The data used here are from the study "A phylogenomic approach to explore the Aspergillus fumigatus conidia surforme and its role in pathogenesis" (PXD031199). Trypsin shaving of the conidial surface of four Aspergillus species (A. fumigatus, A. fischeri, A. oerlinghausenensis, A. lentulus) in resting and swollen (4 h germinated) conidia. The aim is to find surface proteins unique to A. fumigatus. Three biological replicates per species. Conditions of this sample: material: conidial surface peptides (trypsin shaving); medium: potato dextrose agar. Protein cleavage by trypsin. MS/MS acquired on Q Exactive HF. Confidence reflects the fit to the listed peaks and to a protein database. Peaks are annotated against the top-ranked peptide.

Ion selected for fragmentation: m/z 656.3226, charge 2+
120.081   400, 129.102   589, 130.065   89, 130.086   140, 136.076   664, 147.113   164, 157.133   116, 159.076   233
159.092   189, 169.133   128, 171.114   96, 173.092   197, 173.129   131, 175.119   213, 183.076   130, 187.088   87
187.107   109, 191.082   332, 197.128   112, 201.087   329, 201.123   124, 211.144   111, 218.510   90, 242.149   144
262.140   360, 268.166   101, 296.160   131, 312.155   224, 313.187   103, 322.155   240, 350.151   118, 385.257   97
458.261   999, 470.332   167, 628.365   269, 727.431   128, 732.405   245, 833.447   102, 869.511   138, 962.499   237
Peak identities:
ion	m/z
y1 +R	175.119
y3 +PI	385.257
y6 +PSY	732.405
y7 +T	833.447
y8 +E	962.499
b2 +YW	350.151
a2	322.155
imm. Y	136.076
imm. W	159.092
Best match: YWETPSYPIR - high
Modifications: none
Molecular formula: C63H86N14O17
Calculated mass: 1310.6295 Da
Error: +0.8 ppm
Share of listed intensity explained: 25%
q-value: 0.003
Stretches of unproven order: Y1-W2, P5-Y7, P8-I9